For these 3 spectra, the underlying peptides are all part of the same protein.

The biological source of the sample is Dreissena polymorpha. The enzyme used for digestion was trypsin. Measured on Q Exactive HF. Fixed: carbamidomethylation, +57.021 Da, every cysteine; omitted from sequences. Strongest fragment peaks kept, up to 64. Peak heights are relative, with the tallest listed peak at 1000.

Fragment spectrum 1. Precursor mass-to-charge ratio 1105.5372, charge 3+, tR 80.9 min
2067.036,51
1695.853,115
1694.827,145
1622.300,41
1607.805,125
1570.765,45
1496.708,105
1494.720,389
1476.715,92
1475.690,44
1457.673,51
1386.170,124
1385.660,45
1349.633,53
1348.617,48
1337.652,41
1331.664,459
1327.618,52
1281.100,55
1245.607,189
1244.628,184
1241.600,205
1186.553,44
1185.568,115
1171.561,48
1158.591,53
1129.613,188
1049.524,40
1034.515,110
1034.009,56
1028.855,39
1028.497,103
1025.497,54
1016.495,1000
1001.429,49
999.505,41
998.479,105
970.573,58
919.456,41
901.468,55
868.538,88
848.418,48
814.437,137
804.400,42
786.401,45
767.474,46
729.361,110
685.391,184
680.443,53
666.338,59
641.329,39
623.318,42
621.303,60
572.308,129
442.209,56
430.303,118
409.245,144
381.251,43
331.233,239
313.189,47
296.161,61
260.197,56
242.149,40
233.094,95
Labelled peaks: 233.094 is b2, 260.197 is y2, 296.161 is internal PPT, 331.233 is y3, 409.245 is internal PPTI, 430.303 is y4, 572.308 is internal PPTIY, 623.318 is b6-H2O, 641.329 is b6, 666.338 is y12 2+, 680.443 is y6, 685.391 is internal PPTIYL, 767.474 is y7, 786.401 is b7-H2O, 804.400 is b7, 868.538 is y8, 1025.497 is y18-NH3 2+, 1028.497 is b9-H2O, 1034.009 is y18 2+, 1034.515 is y18 2+ M+1, 1129.613 is y10, 1244.628 is y11, 1327.618 is b12-H2O, 1331.664 is y12, 1337.652 is y23 2+, 1385.660 is y24-NH3 2+, 1386.170 is y24-NH3 2+ M+1, 1476.715 is y13-H2O, 1494.720 is y13, 1607.805 is y14, 1694.827 is y15, 2067.036 is y18
Peptide candidates:
* TMPPTIYLESDPQFSLYSDCTTSHLVALK (prob. 99%)

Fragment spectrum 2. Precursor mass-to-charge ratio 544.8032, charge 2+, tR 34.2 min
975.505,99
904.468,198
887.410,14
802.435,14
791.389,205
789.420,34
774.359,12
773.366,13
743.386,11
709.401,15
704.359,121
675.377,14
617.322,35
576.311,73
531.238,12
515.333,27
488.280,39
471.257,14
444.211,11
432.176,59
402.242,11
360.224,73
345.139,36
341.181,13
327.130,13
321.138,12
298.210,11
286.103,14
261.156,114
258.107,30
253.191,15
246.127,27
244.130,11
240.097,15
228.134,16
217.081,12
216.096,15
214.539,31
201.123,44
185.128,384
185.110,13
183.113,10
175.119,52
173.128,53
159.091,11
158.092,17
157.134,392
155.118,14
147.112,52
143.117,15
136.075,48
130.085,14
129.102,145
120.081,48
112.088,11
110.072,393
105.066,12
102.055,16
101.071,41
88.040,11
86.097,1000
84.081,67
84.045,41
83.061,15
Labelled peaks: 84.045 is immonium E-H2O, 84.081 is immonium K-NH3, 86.097 is immonium L/I, 101.071 is immonium Q, 102.055 is immonium E, 129.102 is y1-H2O, 130.085 is y1-NH3, 147.112 is y1, 157.134 is a2, 173.128 is internal LS-CO, 183.113 is internal LS-H2O, 185.128 is b2, 201.123 is internal LS, 217.081 is internal SE, 228.134 is internal QV, 240.097 is internal EQ-H2O, 244.130 is y2-NH3, 258.107 is internal EQ, 261.156 is y2, 298.210 is b3, 327.130 is internal SEQ-H2O, 345.139 is internal SEQ, 360.224 is y3, 444.211 is internal SEQV, 471.257 is y4-NH3, 488.280 is y4, 617.322 is y5, 704.359 is y6, 773.366 is y7-H2O, 774.359 is y7-NH3, 791.389 is y7, 904.468 is y8, 975.505 is y9
Peptide candidates:
* LALSSEQVNK (prob. 99%)

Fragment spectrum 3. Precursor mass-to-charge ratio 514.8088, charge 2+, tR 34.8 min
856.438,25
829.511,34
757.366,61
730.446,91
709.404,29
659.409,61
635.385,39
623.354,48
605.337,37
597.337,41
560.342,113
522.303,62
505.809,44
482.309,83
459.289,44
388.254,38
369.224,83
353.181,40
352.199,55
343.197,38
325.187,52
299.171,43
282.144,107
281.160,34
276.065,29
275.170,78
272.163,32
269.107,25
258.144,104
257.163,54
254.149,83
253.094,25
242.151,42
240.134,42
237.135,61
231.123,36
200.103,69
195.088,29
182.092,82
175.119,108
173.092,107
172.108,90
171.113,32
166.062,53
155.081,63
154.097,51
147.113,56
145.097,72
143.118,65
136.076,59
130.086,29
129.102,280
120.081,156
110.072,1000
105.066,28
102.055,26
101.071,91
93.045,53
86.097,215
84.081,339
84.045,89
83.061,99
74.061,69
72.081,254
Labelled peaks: 72.081 is immonium V, 74.061 is immonium T, 84.045 is immonium Q-NH3, 84.081 is immonium K-NH3, 86.097 is immonium L/I, 101.071 is a1, 129.102 is y1-H2O, 130.086 is y1-NH3, 147.113 is y1, 172.108 is a2, 182.092 is b2-H2O, 200.103 is b2, 242.151 is internal AVA, 258.144 is y2-NH3, 272.163 is y5-NH3 2+, 275.170 is y2, 281.160 is b3-H2O, 282.144 is b3-NH3, 299.171 is b3, 343.197 is internal AVTA, 352.199 is b4-H2O, 353.181 is b4-NH3, 388.254 is y3, 459.289 is y4, 505.809 is parent-H2O 2+, 560.342 is y5, 623.354 is b7-H2O, 659.409 is y6, 730.446 is y7, 829.511 is y8
Peptide candidates:
* QAVAVTAIQK (prob. 99%)

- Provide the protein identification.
  Uncharacterized protein (DPMN_026950, A0A9D4RET4).

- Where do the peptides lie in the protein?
  TMPPTIYLESDPQFSLYSDCTTSHLVALK (355-383), QAVAVTAIQK (457-466), LALSSEQVNK (467-476).

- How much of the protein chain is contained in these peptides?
  The protein has 621 residues and they cover 49 of them (8%).